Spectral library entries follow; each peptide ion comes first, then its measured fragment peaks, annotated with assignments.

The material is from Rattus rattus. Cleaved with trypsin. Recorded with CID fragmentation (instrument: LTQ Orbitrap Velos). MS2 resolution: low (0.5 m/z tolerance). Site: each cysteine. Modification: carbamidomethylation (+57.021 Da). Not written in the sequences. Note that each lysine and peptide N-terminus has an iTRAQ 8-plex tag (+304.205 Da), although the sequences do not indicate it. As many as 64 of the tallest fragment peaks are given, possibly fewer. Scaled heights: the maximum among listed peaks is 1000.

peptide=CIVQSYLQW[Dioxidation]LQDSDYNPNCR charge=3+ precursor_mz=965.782
    460.26; I=48
    465.28; I=63 (b(1))
    529.23; I=47 (y(4)-NH3)
    546.24; I=1000 (y(4))
    547.24; I=247 (y(4) isotope)
    548.31; I=44
    578.44; I=121 (b(2))
    660.36; I=714 (y(5))
    661.35; I=255 (y(5) isotope)
    662.37; I=48
    677.47; I=202 (b(3))
    678.47; I=60 (b(3) isotope)
    723.34; I=50
    758.19; I=418 (b(9) 2+)
    759.11; I=80
    805.58; I=178 (b(4) or b(10)-H2O 2+)
    806.53; I=87
    814.77; I=68 (b(10) 2+)
    823.48; I=198 (y(6))
    824.44; I=95 (y(6) isotope)
    878.78; I=67 (b(11) 2+)
    892.57; I=90 (b(5))
    893.68; I=44 (b(5) isotope)
    936.25; I=55 (b(12) 2+)
    938.47; I=126 (y(7))
    939.52; I=63 (y(7) isotope)
    979.79; I=112 (b(13) 2+)
    1025.45; I=138 (y(8))
    1026.48; I=104 (y(8) isotope)
    1028.61; I=52
    1036.93; I=95 (b(14) 2+ or y(16)-H2O 2+)
    1037.71; I=265
    1054.46; I=52
    1055.60; I=204 (b(6))
    1056.62; I=117 (b(6) isotope)
    1104.89; I=55
    1110.65; I=46
    1118.85; I=455 (b(15) 2+)
    1119.63; I=116
    1122.45; I=65 (y(9)-H2O)
    1123.50; I=63
    1140.50; I=207 (y(9))
    1141.55; I=111 (y(9) isotope)
    1153.47; I=48
    1166.81; I=84 (b(16)-H2O 2+)
    1167.60; I=62
    1168.67; I=198 (b(7))
    1169.64; I=142 (b(7) isotope)
    1175.86; I=341 (b(16) 2+)
    1176.63; I=130
    1182.50; I=42
    1250.76; I=44
    1251.56; I=45 (y(10)-NH3)
    1268.53; I=106 (y(10))
    1269.57; I=60 (y(10) isotope)
    1296.65; I=255 (b(8))
    1297.67; I=166 (b(8) isotope)
    1361.44; I=59 (b(19) 2+)
    1514.67; I=95 (b(9))
    1515.76; I=78 (b(9) isotope)
    1627.79; I=138 (b(10))
    1628.79; I=129 (b(10) isotope)
    1755.88; I=77 (b(11))
    1756.86; I=88 (b(11) isotope)
Probability correct: 90%